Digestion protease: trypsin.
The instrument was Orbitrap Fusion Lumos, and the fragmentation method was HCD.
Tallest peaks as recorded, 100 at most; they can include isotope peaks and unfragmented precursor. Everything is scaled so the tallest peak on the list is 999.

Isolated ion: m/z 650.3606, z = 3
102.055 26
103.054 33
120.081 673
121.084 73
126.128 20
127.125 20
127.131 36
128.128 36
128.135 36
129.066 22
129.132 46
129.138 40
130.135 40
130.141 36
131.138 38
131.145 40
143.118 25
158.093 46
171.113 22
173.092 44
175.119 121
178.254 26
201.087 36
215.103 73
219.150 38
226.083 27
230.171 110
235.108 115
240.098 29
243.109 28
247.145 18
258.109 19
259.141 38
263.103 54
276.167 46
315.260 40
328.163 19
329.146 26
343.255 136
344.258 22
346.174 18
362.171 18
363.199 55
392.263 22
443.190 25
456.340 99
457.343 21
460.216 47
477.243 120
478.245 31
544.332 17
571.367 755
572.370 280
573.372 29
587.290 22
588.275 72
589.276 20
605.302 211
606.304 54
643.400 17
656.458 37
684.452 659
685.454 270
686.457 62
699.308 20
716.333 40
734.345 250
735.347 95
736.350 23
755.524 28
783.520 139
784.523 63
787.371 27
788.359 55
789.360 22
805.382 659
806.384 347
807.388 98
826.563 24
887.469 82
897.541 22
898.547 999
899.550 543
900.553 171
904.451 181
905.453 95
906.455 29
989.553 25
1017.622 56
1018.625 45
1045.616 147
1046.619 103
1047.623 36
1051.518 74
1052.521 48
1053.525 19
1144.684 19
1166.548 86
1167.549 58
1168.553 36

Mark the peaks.
* 175.119 = y1 +R
* 276.167 = y2 +T
* 363.199 = y3 +S
* 477.243 = y4 +N
* 605.302 = y5 +Q
* 734.345 = y6 +E
* 805.382 = y7 +A
* 904.451 = y8 +V
* 1051.518 = y9 +F
* 1166.548 = y10 +D
* 343.255 = b1 +(tmt)-L
* 456.340 = b2 +L
* 571.367 = b3 +D
* 684.452 = b4 +L
* 783.520 = b5 +V
* 898.547 = b6 +D
* 1045.616 = b7 +F
* 1144.684 = b8 +V
* 158.093 = y1-NH3
* 259.141 = y2-NH3
* 346.174 = y3-NH3
* 460.216 = y4-NH3
* 587.290 = y5-H2O
* 588.275 = y5-NH3
* 716.333 = y6-H2O
* 787.371 = y7-H2O
* 788.359 = y7-NH3
* 315.260 = a1
* 656.458 = a4
* 755.524 = a5
* 1017.622 = a7
* 143.118 = int VA-CO
* 171.113 = int VA
* 173.092 = int AE-CO
* 201.087 = int AE
* 215.103 = int VD
* 219.150 = int FV-CO
* 235.108 = int DF-CO
* 240.098 = int EQ-H2O
* 243.109 = int QN
* 247.145 = int FV
* 258.109 = int EQ
* 263.103 = int DF
* 329.146 = int AEQ
* 362.171 = int VDF
* 443.190 = int AEQN
* 102.055 = immonium E
* 120.081 = immonium F
* 230.171 = cleaved tag
* 126.128 = reporter
* 127.125 = reporter
* 127.131 = reporter
* 128.128 = reporter
* 128.135 = reporter
* 129.132 = reporter
* 129.138 = reporter
* 130.135 = reporter
* 130.141 = reporter
* 131.138 = reporter
* 131.145 = reporter
* 121.084 = immonium F isotope
* 344.258 = b1 isotope
* 457.343 = b2 isotope
* 478.245 = y4 isotope
* 572.370 = b3 isotope
* 573.372 = b3 2nd isotope
* 589.276 = y5-NH3 isotope
* 606.304 = y5 isotope
* 685.454 = b4 isotope
* 686.457 = b4 2nd isotope
* 735.347 = y6 isotope
* 736.350 = y6 2nd isotope
* 784.523 = b5 isotope
* 789.360 = y7-NH3 isotope
* 806.384 = y7 isotope
* 807.388 = y7 2nd isotope
* 899.550 = b6 isotope
* 900.553 = b6 2nd isotope
* 905.453 = y8 isotope
* 906.455 = y8 2nd isotope
* 1018.625 = a7 isotope
* 1046.619 = b7 isotope
* 1047.623 = b7 2nd isotope
* 1052.521 = y9 isotope
* 1053.525 = y9 2nd isotope
* 1167.549 = y10 isotope
* 1168.553 = y10 2nd isotope

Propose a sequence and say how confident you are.
(tmt)-LLDLVDFVAEQNSTR, 0.99

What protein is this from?
GTPase Der (der, B8G2P9), residues 340 to 354.

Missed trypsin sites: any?
Missed sites: 0.